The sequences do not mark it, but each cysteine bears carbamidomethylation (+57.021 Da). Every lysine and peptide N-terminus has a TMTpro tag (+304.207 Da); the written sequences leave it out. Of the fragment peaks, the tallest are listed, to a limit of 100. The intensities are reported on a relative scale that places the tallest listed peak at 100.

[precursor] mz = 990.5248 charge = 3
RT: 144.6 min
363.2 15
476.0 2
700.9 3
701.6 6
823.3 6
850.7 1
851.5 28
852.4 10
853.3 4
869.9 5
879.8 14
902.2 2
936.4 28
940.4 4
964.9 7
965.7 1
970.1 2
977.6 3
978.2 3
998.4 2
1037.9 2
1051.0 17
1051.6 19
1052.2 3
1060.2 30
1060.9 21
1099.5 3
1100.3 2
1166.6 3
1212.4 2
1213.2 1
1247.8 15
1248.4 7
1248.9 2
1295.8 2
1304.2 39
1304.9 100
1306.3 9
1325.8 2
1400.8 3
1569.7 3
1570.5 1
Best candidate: KLGDNTYPFLLTFPDYLPCS
Certainty: 99%
Chemical formula: C127[13C]14H211N25[15N]4O38S | Theoretical neutral mass: 2968.5542 Da | Intensity explained: 54% | Bonds covered: 10 of 19 | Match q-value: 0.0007 | Species: Mus musculus | Observed mass: 2968.553 Da
Interpreted peaks: y(3) (363.2), b(7)²⁺ (700.9), b(9)²⁺ (823.3), b(2) (850.7), y(7) (851.5), y(7)+i (852.4), b(10)²⁺ or a(3) (879.8), b(11)²⁺ (936.4), b(12)-H2O²⁺ (977.6), y(8) (998.4), b(13)-H2O²⁺ (1051.0), b(13)²⁺ (1060.2), y(9) (1099.5), y(9)+i (1100.3), b(15)²⁺ (1166.6), y(10) (1212.4), b(16)²⁺ (1247.8), b(17)²⁺ (1304.2), y(11) (1325.8), b(7) (1400.8), y(13) (1569.7), y(13)+i (1570.5)

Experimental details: This one is from Mus musculus. Recorded for this sample: material: retina; mixed conditions: nine mouse strains at 4, 12 and 18 months, both sexes, plus pooled carrier channel. Digest: trypsin. Tandem mass spectra were obtained on Orbitrap Eclipse by means of CID fragmentation. Expect fragment mass errors of up to 0.5 m/z.